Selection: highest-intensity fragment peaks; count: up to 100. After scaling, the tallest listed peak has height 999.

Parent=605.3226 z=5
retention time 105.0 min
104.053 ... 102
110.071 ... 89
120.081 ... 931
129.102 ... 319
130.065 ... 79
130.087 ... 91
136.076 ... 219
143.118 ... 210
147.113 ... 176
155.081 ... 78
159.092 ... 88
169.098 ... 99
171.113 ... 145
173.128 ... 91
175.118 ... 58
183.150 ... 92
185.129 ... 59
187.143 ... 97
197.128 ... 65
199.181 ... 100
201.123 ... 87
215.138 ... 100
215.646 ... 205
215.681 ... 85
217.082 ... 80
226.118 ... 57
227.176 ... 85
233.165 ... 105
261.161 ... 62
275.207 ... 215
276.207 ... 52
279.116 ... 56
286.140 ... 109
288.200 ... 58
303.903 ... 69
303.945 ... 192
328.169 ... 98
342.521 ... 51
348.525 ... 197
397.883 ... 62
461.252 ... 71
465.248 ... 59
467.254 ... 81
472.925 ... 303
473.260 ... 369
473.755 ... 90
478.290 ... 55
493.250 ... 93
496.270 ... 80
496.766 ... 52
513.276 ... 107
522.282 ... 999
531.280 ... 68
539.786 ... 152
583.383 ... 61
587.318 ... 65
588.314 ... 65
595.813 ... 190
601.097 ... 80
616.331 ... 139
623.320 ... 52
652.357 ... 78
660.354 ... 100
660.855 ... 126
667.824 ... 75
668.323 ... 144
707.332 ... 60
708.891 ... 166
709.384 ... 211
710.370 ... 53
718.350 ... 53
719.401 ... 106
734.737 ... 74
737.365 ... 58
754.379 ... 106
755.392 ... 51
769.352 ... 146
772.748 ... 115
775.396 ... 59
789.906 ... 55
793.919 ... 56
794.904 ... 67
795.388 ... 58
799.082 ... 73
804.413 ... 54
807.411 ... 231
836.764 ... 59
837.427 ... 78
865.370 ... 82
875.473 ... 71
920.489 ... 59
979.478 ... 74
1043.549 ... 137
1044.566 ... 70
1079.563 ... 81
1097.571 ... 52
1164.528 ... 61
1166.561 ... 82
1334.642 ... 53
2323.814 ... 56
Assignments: {"y1 +K": 147.113, "y2 +K": 275.207, "y5 +PED": 616.331, "y7 +MK": 875.473, "y8^2+ +A": 473.755, "y9 +P": 1043.549, "y9^2+": 522.282, "y9^3+": 348.525, "y10^2+ +F": 595.813, "y11^2+ +L": 652.357, "y12^2+ +L": 708.891, "y20^3+": 772.748, "b2 +LT": 215.138, "b4 +MF": 493.250, "b13^2+": 754.379, "y1-18": 129.102, "y1-17": 130.087, "y8-17^2+": 465.248, "y9-18^2+": 513.276, "b2-18": 197.128, "b3-18": 328.169, "b5-18": 588.314, "b14-18^2+": 794.904, "b14-17^2+": 795.388, "a2": 187.143, "Imm-M": 104.053, "Imm-F": 120.081}
Best candidate: LTMFLTDSNNIKEVLLFPAMKPEDKK 90%
PTMs: none
Chemical formula: C137H224N32O40S2
Calculated monoisotopic mass: 3021.5919 Da
Precursor error: -5.1 ppm
Backbone bonds with an ion: 13 of 25
From protein: Lysine--tRNA ligase (Kars1, Q99MN1)
Residues whose order the peaks leave open: L1-T2, M3-F4, L5-T6, D7-E13, M20-K21, P22-D24

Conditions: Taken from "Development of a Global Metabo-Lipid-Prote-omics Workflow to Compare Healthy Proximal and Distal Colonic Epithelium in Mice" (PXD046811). The biological source of the sample is Mus musculus. Proximal and distal colonic epithelium of healthy wild-type mice were compared using a combined metabolomics, lipidomics and proteomics workflow. Each colon region was sampled from four mice in three biopsies each. The proteomics data are label-free. Conditions of this sample: genotype: wild type; health: healthy. The sample was digested using trypsin. The mass spectrometer used was Q Exactive HF-X, with HCD as the fragmentation method.